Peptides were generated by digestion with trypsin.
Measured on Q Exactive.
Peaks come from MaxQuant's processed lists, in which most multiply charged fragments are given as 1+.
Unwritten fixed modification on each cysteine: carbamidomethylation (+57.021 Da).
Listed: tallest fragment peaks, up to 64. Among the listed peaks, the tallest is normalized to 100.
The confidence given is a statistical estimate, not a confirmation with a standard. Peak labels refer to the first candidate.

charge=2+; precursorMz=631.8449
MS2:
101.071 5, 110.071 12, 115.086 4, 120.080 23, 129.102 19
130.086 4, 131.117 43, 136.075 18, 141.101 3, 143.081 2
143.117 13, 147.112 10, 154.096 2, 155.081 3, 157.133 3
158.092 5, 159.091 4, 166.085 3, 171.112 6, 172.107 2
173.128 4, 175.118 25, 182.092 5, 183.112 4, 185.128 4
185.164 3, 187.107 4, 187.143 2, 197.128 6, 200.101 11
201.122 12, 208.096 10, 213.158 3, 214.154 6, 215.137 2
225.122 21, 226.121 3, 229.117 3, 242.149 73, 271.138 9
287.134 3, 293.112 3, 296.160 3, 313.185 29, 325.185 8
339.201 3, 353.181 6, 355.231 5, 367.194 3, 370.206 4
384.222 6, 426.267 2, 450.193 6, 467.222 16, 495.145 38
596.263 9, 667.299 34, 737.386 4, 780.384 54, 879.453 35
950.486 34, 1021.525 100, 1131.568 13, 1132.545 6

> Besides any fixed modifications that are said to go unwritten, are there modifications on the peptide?
No, there is none to report.

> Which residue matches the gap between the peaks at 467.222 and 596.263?
Gap of 129.041 observed, consistent with residue mass 129.043 for glutamate (E).

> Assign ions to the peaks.
101.071 immonium Q | 115.086 int. AA-CO | 136.075 immonium Y | 143.081 int. AA | 143.117 int. AV-CO | 157.133 int. LA-CO | 158.092 y1-NH3 | 171.112 int. AV | 172.107 int. QA-CO | 175.118 y1 | 185.128 int. LA | 185.164 int. VL-CO | 200.101 int. QA | 213.158 int. VL | 214.154 a2 | 225.122 b2-NH3 | 242.149 b2 | 271.138 int. QAA | 287.134 y2-NH3 | 293.112 int. EY | 296.160 b3-NH3 | 313.185 b3 | 355.231 int. AAVL | 367.194 b4-NH3 | 370.206 int. QAAV | 384.222 b4 | 450.193 y3-NH3 | 467.222 y3 | 596.263 y4 | 667.299 y5 | 780.384 y6 | 879.453 y7 | 950.486 y8 | 1021.525 y9 | 1131.568 y10-H2O

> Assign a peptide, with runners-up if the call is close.
IQAAVLAEYER
Confidence in the match: fairly high
Not ruled out: none

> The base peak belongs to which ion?
The ion y9 accounts for m/z 1021.525: the last 9 residues (AAVLAEYER), charge 1+.